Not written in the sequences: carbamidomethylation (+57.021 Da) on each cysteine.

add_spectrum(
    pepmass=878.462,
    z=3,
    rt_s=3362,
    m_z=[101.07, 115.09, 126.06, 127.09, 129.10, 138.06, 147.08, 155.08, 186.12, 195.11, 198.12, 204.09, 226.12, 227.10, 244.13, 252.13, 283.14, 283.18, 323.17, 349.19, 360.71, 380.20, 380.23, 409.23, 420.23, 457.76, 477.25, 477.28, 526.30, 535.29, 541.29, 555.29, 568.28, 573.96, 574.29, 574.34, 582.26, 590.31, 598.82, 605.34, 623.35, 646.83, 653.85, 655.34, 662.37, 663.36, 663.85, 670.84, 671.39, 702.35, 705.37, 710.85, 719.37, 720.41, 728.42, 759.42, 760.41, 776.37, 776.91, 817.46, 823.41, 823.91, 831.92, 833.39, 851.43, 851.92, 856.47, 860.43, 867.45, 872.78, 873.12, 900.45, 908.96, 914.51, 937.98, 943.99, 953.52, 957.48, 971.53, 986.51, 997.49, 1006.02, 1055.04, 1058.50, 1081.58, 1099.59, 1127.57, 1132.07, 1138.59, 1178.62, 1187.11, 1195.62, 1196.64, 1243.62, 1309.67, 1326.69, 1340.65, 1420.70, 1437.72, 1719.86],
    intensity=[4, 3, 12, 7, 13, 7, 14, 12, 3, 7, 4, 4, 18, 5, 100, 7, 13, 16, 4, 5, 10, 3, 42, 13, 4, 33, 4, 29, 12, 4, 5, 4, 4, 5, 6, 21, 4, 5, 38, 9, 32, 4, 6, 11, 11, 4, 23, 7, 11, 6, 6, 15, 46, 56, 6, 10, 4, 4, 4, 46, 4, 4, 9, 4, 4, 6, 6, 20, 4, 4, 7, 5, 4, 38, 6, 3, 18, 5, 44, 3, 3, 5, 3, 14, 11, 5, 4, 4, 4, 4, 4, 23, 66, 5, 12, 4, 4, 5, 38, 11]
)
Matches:
1. PPGQPKNGGQPPPGQPKGPPPPPGQPK, 90%
Formula: C119H185N35O33; Matched intensity: 53%; Bonds covered: 14 of 26; Residues whose order the peaks leave open: N7-G14, P16-K17, P23-Q25, P26-K27
Explained peaks: 526.30: y5, 623.35: y6, 720.41: y7, 360.71: y7²⁺, 817.46: y8, 409.23: y8²⁺, 914.51: y9, 457.76: y9²⁺, 971.53: y10, 195.11: b2, 252.13: b3, 380.20: b4, 477.25: b5, 605.34: b6, 1309.67: b14, 655.34: b14²⁺, 1437.72: b15, 719.37: b15²⁺, 1195.62: b25²⁺, 129.10: y1-H2O, 646.83: b14-NH3²⁺, 1420.70: b15-NH3, 710.85: b15-NH3²⁺, 1187.11: b25-NH3²⁺, 127.09: int. PG-CO, 155.08: int. PG, 186.12: int. KG, 198.12: int. QP-CO, 226.12: int. QP, 283.14: int. PGQ, 283.18: int. PKG, 323.17: int. QPP, 349.19: int. PPPG, 380.23: int. PKGP, 420.23: int. QPPP, 477.28: int. PKGPP, 574.34: int. PKGPPP, 101.07: imm(Q)

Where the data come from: Organism of origin: Homo sapiens. Recorded for this sample: material: stimulated saliva; extract: LysC and trypsin digest; method: nano-LC C18 reversed phase, Q Exactive HF, top12 DDA HCD. These are HCD spectra.